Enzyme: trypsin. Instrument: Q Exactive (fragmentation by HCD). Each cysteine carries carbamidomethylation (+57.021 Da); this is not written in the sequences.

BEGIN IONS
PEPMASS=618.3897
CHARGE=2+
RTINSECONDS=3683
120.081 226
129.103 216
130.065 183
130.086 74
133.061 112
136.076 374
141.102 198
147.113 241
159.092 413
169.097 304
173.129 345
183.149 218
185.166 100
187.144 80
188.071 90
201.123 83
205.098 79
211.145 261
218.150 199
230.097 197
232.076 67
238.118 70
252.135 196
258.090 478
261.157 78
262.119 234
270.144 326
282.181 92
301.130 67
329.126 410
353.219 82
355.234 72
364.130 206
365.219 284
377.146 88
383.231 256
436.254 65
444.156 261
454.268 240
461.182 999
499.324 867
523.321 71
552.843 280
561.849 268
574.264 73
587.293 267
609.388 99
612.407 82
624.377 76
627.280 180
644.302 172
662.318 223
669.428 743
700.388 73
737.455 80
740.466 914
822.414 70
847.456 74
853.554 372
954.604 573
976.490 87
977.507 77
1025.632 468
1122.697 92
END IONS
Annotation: 147.113 = y1; 218.150 = y2; 499.324 = y5; 612.407 = y6; 669.428 = y7; 740.466 = y8; 853.554 = y9; 954.604 = y10; 1025.632 = y11; 1122.697 = y12; 561.849 = y12++; 211.145 = b2; 282.181 = b3; 383.231 = b4; 624.377 = b7; 737.455 = b8; 129.103 = y1-H2O; 130.086 = y1-NH3; 201.123 = y2-NH3; 552.843 = y12-H2O++; 365.219 = b4-H2O; 183.149 = a2; 355.234 = a4; 609.388 = prec-H2O++; 141.102 = internal PA-CO; 169.097 = internal PA; 252.135 = internal PAT-H2O; 270.144 = internal PAT; 353.219 = internal PAIA; 454.268 = internal PATLA
First choice: IPATLAGIPAIAK (99%)
Modifications: none; Calculated mass: 1234.7649 Da; Backbone bonds with an ion: 10 of 12; Neutral mass: 1234.765 Da